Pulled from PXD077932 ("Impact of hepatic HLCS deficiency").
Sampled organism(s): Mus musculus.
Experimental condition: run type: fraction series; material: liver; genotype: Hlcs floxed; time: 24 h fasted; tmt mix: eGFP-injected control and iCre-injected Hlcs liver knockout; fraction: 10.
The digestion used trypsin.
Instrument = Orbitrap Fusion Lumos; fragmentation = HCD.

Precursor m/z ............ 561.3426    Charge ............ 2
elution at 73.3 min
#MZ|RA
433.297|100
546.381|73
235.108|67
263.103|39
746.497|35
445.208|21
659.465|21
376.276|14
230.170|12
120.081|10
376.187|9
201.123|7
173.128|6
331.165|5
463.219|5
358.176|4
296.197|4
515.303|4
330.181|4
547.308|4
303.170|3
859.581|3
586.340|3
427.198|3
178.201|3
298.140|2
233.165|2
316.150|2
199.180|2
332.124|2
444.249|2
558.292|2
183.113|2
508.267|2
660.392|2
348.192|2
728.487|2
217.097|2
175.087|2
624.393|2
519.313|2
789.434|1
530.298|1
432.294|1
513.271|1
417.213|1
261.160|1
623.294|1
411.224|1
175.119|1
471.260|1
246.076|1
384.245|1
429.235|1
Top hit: DFLSLIGK(tmt)
Estimated probability: 99%
PTMs: a TMT 6/10/11-plex tag on K8; Molecular formula: C50[13C]4H89N10[15N]O14; Share of listed intensity explained: 87%; Bond coverage: 6 of 7; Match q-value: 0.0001
Interpreted peaks: 376.276 [y1], 433.297 [y2], 546.381 [y3], 659.465 [y4], 746.497 [y5], 859.581 [y6], 263.103 [b2], 376.187 [b3], 463.219 [b4], 728.487 [y5-H2O], 358.176 [b3-H2O], 445.208 [b4-H2O], 558.292 [b5-H2O], 235.108 [a2], 348.192 [a3], 173.128 [int. LS-CO], 183.113 [int. LS-H2O], 201.123 [int. LS], 233.165 [int. FL-CO], 261.160 [int. FL], 120.081 [imm. F], 230.170 [cleaved tag]